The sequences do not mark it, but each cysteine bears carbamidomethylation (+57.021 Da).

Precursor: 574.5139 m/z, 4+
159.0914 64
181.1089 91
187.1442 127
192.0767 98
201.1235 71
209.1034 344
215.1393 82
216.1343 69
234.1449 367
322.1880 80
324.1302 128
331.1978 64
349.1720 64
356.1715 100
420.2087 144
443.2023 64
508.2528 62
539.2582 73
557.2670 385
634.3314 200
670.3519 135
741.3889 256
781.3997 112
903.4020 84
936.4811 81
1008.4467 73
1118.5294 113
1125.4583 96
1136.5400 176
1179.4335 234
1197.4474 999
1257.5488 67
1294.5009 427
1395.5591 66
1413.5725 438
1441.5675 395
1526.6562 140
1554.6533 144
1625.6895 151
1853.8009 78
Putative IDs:
1. AHFSISNSAEDPFIAIHADSK with a calcium ion in place of two protons (+37.947 Da); the site is not settled (fairly high, 90%)
Marked peaks: 234.14: y2 | 349.17: y3 | 420.21: y4 | 557.27: y5 | 670.35: y6 | 741.39: y7 | 209.10: b2 | 356.17: b3 | 443.20: b4 | 1197.45: b11 | 1294.50: b12 | 1441.57: b13 | 1554.65: b14 | 1625.69: b15 | 216.13: y2-H2O | 539.26: y5-H2O | 1179.43: b11-H2O | 181.11: a2 | 1413.57: a13 | 1526.66: a14 | 201.12: internal-SI | 322.19: internal-AIH | 324.13: internal-HAD

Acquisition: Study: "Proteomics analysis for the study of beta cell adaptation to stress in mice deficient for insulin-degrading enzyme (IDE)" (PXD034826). The sample was sourced from Mus musculus. The proteins had been digested by trypsin. The experiment used timsTOF as its mass spectrometer. Multiply charged fragments may be listed at their singly charged m/z, since the data were charge-deconvoluted.